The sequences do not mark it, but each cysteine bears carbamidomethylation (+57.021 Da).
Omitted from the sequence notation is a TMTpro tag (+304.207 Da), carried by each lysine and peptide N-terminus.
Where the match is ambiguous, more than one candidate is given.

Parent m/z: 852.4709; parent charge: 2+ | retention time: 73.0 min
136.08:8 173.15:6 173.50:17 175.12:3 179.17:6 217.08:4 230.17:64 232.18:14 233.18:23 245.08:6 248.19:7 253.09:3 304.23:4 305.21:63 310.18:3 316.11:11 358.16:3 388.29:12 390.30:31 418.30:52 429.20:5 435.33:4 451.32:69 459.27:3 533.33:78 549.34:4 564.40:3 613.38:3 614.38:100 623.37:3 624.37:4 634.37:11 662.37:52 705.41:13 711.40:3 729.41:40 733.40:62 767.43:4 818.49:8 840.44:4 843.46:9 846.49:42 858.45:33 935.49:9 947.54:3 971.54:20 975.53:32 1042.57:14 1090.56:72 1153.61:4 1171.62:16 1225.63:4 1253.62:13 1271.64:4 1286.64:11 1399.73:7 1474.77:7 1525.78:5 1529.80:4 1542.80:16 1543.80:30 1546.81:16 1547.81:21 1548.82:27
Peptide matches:
- LDEALEDYK (0.99)
Mods: only the fixed ones
Elemental formula: C64[13C]14H124N12[15N]4O25
Monoisotopic mass: 1702.9275 Da
Share of listed intensity explained: 73%
Protein match: Tetratricopeptide repeat domain 1 (Ttc1, A0ABK0LFF9)
Organism: Rattus norvegicus
Neutral mass: 1702.927 Da
Residues the ladder does not order: none
Assigned peaks: 136.08 immonium Y, 217.08 internal DE-CO, 245.08 internal DE, 305.21 cleaved tag, 316.11 internal DEA, 358.16 internal LED, 390.30 a1, 418.30 b1, 429.20 internal DEAL, 451.32 y1, 533.33 b2, 614.38 y2, 634.37 a3, 662.37 b3, 705.41 a4, 711.40 y3-H2O, 729.41 y3, 733.40 b4, 818.49 a5, 840.44 y4-H2O, 843.46 parent-H2O++, 846.49 b5, 858.45 y4, 947.54 a6, 971.54 y5, 975.53 b6, 1042.57 y6, 1090.56 b7, 1153.61 y7-H2O, 1171.62 y7, 1225.63 a8, 1253.62 b8, 1286.64 y8

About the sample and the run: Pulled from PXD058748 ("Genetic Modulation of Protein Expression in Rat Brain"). Taxonomy: Rattus norvegicus. The sample: material: whole brain. For digestion, trypsin was used. Spectra were recorded on Orbitrap Fusion using HCD fragmentation.